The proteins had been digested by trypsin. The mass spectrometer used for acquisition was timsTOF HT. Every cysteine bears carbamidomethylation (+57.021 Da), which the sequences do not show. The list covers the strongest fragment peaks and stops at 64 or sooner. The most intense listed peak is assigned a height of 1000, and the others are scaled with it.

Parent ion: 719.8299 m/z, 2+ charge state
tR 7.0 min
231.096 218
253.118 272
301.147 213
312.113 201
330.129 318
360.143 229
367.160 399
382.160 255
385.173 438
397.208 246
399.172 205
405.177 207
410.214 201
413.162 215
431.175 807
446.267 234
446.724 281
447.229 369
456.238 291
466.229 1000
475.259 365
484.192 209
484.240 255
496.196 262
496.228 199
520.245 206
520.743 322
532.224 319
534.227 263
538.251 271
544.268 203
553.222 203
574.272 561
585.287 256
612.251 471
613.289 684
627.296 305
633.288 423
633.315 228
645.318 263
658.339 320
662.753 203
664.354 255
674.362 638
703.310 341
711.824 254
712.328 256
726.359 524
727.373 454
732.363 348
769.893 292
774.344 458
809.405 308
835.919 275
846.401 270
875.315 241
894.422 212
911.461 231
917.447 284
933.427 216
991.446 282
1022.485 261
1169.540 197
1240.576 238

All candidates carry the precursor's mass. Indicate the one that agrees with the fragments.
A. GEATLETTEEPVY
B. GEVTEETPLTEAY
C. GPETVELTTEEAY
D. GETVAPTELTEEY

Option: C; peptide: GPETVELTTEEAY. The b and y ions that match come to 0 for A, 2 for B, 7 for C and 0 for D.

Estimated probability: 0.99
What each peak is: y2 +AY at 253.118 | y3 +E at 382.160 | y5 +TE at 612.251 | b4 at 385.173 | b5 +V at 484.240 | b6 +E at 613.289 | b7 +L at 726.359 | b4-H2O at 367.160 | b5-H2O at 466.229 | b8-H2O at 809.405 | a6 at 585.287 | int EEA at 330.129 | int TEE at 360.143 | int TEEA at 431.175